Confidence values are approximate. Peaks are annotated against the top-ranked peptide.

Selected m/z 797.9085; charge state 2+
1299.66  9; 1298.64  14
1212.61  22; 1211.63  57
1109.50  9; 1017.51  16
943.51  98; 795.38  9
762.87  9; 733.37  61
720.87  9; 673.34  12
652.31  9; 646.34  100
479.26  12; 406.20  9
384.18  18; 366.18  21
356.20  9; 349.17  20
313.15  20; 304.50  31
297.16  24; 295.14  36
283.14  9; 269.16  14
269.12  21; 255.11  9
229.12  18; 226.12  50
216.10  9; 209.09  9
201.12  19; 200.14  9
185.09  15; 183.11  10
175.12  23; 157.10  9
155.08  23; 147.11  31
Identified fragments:
| m/z | ion |
|---|---|
| 147.11 | y(1) |
| 349.17 | y(3) |
| 646.34 | y(6) |
| 733.37 | y(7) |
| 943.51 | y(9) |
| 1211.63 | y(12) |
| 226.12 | b(3) |
| 297.16 | b(4) |
| 384.18 | b(5) |
| 652.31 | b(8) |
| 366.18 | b(5)-H2O |
| 269.16 | a(4) |
| 356.20 | a(5) |
| 155.08 | int PG |
| 157.10 | int SP-CO |
| 183.11 | int LS-H2O |
| 185.09 | int SP |
| 201.12 | int LS |
| 216.10 | int GAS |
| 269.12 | int PGN |
| 313.15 | int PGAS |
Putative peptide: APGASPGNPLSPSLSDK (confidence 99%)
Modifications: none
Monoisotopic mass: 1593.7999 Da
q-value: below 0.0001
Organism: Homo sapiens
Precursor neutral mass: 1593.802 Da
Order not shown by the fragments: A1-G3, P6-N8, P9-L10, P12-L14, S15-D16

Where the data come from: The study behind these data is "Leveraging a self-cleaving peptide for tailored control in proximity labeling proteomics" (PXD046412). The biological material was derived from Homo sapiens. The peptides result from digestion with trypsin. Instrument of acquisition: Q Exactive HF. The peak lists were processed by MaxQuant, which moves fragments of known charge to their 1+ m/z.